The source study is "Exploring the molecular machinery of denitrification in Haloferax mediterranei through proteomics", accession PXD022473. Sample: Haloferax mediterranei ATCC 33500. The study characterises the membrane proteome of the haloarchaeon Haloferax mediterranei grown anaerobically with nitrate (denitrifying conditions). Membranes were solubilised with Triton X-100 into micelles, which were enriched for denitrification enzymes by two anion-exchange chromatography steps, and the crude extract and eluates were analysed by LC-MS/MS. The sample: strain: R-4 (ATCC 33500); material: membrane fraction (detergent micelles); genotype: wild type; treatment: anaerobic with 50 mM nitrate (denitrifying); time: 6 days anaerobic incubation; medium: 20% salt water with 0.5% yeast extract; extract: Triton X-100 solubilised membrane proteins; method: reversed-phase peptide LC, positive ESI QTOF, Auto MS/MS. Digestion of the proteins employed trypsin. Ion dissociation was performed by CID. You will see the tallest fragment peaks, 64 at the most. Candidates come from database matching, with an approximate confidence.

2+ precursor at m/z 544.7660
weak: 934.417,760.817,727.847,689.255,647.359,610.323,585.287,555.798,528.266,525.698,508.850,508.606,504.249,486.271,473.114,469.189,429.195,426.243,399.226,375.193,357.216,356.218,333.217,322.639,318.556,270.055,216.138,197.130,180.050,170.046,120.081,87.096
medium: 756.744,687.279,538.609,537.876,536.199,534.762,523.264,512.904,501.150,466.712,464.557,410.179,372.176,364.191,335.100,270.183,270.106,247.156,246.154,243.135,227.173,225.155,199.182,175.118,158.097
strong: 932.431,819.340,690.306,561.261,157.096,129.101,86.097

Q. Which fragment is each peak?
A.
y1: 175.118
y2: 246.154
y3: 375.193
y4: 504.249
y5: 561.261
y6: 690.306
y7: 819.340
y7^2: 410.179
y8: 932.431
y8^2: 466.712
b1: 157.096
b2: 270.183
b3: 399.226
b4: 528.266
b5: 585.287
a1: 129.101
internal-LE: 243.135
internal-LEE: 372.176
internal-LEEG: 429.195
L/I immonium: 86.097

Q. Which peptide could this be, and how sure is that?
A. [Carbamyl]-ILEEGEEAR
Assignment confidence: highly likely
Next best: nothing close